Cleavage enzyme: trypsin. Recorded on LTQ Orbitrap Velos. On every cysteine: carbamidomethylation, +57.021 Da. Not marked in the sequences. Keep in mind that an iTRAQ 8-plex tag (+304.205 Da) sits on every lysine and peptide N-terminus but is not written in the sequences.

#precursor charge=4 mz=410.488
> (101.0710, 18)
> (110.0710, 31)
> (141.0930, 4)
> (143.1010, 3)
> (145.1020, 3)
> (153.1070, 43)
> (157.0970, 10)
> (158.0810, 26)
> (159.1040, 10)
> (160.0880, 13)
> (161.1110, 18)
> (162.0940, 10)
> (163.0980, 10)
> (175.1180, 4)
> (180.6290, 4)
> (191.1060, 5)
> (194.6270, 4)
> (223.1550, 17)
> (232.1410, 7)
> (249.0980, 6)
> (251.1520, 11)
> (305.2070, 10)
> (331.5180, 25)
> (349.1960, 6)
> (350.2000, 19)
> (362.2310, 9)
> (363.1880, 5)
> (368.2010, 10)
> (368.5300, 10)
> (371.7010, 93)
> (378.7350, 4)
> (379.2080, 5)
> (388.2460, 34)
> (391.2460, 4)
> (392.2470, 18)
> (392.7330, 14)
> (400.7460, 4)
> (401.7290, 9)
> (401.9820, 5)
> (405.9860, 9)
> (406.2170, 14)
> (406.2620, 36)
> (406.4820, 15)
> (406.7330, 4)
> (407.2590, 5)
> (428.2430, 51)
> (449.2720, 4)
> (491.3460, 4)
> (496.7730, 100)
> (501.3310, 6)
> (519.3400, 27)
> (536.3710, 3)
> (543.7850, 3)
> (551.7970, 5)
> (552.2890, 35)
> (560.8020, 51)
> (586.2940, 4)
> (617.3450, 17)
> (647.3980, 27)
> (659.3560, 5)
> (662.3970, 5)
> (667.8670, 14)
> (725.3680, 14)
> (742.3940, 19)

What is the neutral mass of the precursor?
1637.923 Da, the result of (m/z minus 1.00728) times 4.

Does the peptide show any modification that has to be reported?
No, none.

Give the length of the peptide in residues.
11 residues in total.

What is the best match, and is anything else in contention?
TLQHIPQREGR
Reliability: 99%

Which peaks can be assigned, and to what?
mz,ion
101.0710,immonium Q
110.0710,immonium H
175.1180,y(1)
223.1550,int HI-CO
232.1410,y(2)
251.1520,int HI
331.5180,y(8)(3+)
363.1880,y(6)-NH3(2+)
371.7010,y(6)(2+)
379.2080,int LQH
392.7330,b(4)(2+)
405.9860,p-H2O(4+)
406.2620,b(1)
428.2430,y(7)(2+)
449.2720,b(5)(2+)
491.3460,a(2)
496.7730,y(8)(2+)
501.3310,b(2)-H2O
519.3400,b(2)
551.7970,y(9)-H2O(2+)
552.2890,y(9)-NH3(2+)
560.8020,y(9)(2+)
617.3450,y(10)(2+)
647.3980,b(3)
725.3680,y(6)-NH3
742.3940,y(6)